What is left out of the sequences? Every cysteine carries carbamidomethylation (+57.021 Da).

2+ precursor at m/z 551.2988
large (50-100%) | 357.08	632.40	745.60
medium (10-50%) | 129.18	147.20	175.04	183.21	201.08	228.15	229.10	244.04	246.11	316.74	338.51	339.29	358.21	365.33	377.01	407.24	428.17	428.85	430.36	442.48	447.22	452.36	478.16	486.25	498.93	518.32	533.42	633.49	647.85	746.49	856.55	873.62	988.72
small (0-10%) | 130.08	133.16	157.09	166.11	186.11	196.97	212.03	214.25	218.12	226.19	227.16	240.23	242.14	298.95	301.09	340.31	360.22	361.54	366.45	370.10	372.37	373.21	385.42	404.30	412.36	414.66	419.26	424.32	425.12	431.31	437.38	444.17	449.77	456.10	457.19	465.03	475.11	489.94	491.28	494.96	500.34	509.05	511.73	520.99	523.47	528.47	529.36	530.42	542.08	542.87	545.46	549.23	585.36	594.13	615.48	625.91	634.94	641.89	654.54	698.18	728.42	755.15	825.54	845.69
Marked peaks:
129.18: y1-H2O
147.20: y1
201.08: a2
228.15: y2-H2O
229.10: b2
246.11: y2
316.74: y6^2
339.29: b3-H2O
357.08: b3
358.21: b3 isotope
360.22: y3
447.22: y4
452.36: b4-H2O
494.96: y9^2
500.34: y5-H2O
518.32: y5
632.40: y6
633.49: y6 isotope
728.42: y7-NH3
745.60: y7
746.49: y7 isotope
856.55: b8 or y8-NH3
873.62: y8
988.72: y9
Putative peptide: LDQINASNVK
Reliability: 99%
Elemental formula: C46H80N14O17
Calculated monoisotopic mass: 1100.5826 Da
Precursor mass error: +0.4 ppm
Matched intensity: 46%
Cleavages seen: 9 of 9

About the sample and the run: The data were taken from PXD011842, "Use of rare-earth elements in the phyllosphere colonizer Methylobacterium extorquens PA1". The sample is from Methylorubrum extorquens PA1. Sample conditions: strain: PA1; material: bacterial cells; setting: in planta (Arabidopsis thaliana phyllosphere). Digestion protease: trypsin. Recorded with HCD fragmentation (instrument: Orbitrap Fusion). Low-resolution MS/MS; allow 0.5 m/z on fragment masses.